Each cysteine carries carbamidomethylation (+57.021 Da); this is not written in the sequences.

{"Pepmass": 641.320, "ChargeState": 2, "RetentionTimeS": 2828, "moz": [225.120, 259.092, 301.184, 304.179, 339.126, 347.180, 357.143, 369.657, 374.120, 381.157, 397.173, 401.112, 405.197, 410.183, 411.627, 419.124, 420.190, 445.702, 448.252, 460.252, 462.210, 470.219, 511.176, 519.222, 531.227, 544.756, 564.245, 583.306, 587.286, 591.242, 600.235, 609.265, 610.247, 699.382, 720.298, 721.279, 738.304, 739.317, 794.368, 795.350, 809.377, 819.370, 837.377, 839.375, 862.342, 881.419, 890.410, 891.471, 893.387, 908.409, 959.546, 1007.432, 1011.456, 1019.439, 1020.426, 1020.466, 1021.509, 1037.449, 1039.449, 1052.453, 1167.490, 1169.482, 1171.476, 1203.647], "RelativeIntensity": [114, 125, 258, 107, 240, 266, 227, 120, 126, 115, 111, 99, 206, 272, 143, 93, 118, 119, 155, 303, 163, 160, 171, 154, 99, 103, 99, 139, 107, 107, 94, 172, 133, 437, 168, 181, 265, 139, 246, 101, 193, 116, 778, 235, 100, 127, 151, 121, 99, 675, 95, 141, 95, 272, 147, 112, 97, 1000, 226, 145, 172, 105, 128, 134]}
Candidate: QVHDEEVAELL (0.98)
PTMs: none; Explained intensity: 48%; Bond coverage: 5 of 10; From protein: Alpha-internexin (INA, Q16352); Observed mass: 1280.625 Da; Order not shown by the fragments: Q1-E5
Fragment annotation:
m/z 1037.449: b9
m/z 837.377: b7
m/z 908.409: b8
m/z 1019.439: b9-H2O
m/z 410.183: b7-H2O++
m/z 347.180: b3-H2O
m/z 738.304: b6
m/z 809.377: a7
m/z 721.279: b6-NH3
m/z 609.265: b5
m/z 511.176: HDEE internal
m/z 720.298: b6-H2O
m/z 462.210: b4-H2O
m/z 519.222: b9++
m/z 890.410: b8-H2O
m/z 1020.426: b9-NH3
m/z 374.120: DEE internal
m/z 259.092: EE internal
m/z 369.657: b6++
m/z 445.702: b8-H2O++
m/z 819.370: b7-H2O
m/z 591.242: b5-H2O

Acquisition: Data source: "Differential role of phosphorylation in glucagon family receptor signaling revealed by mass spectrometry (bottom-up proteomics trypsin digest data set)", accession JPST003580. The sample derives from Homo sapiens. Sample conditions: strain: FreeStyle 293-F; material: cells; treatment: glucagon (1-29); dose: 1 µM; time: 10 min. Proteins were cut into peptides with trypsin.